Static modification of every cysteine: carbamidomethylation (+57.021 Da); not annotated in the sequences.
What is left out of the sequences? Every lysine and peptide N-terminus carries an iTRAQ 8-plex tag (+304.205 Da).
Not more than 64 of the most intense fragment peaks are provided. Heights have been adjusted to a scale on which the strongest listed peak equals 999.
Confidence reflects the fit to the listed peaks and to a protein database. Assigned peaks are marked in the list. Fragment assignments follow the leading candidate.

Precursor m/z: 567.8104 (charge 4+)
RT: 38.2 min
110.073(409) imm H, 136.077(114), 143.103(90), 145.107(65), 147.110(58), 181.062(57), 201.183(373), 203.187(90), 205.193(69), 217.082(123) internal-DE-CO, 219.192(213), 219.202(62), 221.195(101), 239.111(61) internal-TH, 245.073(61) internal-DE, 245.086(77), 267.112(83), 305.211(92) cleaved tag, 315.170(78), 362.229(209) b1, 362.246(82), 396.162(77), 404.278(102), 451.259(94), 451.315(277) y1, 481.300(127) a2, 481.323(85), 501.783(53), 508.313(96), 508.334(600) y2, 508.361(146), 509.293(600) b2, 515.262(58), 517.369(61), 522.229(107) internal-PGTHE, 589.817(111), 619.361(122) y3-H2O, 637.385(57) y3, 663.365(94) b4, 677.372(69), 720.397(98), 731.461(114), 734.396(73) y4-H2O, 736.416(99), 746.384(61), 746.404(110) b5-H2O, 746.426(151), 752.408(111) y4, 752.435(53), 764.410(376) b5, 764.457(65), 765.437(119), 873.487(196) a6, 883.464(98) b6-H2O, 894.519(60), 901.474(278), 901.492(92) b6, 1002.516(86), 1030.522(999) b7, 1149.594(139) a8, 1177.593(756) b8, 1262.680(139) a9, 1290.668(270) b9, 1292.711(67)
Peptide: GFPGTHEFLLLDEGK 99%
PTMs: only the fixed ones
Elemental formula: C91[13C]14H162N24[15N]2O29
Explained intensity: 62%
Cleavages seen: 12 of 14
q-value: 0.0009
Stretches of unproven order: P3-G4

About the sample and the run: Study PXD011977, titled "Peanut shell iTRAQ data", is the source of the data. The sample was obtained from Arachis hypogaea. Experimental condition: run type: fraction series; material: shell; extract: high-pH reversed-phase peptide fraction; itraq channels: mixed treatment conditions. Enzymatic digestion was performed using trypsin. Tandem mass spectra were obtained on TripleTOF 5600.